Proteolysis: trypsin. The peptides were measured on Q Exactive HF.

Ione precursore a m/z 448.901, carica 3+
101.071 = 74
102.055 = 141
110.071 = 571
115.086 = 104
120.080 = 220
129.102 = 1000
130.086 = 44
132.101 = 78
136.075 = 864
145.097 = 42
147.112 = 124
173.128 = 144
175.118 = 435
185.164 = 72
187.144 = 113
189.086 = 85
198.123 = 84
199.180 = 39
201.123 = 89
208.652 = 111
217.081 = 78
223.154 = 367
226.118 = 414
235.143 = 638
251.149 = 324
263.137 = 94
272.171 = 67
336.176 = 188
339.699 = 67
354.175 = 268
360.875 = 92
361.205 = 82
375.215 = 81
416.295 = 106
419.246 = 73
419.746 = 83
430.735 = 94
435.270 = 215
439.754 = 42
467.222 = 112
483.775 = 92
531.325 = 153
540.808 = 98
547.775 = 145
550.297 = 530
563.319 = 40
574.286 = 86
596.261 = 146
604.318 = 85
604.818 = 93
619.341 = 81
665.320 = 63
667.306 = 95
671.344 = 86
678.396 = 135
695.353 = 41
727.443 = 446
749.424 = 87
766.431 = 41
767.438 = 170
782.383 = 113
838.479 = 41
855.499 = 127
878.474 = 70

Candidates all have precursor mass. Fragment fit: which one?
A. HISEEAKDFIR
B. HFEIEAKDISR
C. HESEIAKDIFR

Choose A, HISEEAKDFIR.

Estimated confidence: very strong, 99%
Fragment matches: 102.055 is E immonium, 110.071 is H immonium, 120.080 is F immonium, 175.118 is y1, 223.154 is a2, 251.149 is b2, 339.699 is y5++, 375.215 is y6++, 430.735 is y7-H2O++, 435.270 is y3, 467.222 is b4, 547.775 is y9++, 550.297 is y4, 596.261 is b5, 604.318 is y10++, 604.818 is y10++ isotope, 667.306 is b6, 678.396 is y5, 749.424 is y6, 878.474 is y7
Likely co-fragmented peptide: YVPQQPVDIKR/3 at m/z 448.25, with 263.137 is b2, 416.295 is y3, 531.325 is y4, 727.443 is y6, 855.499 is y7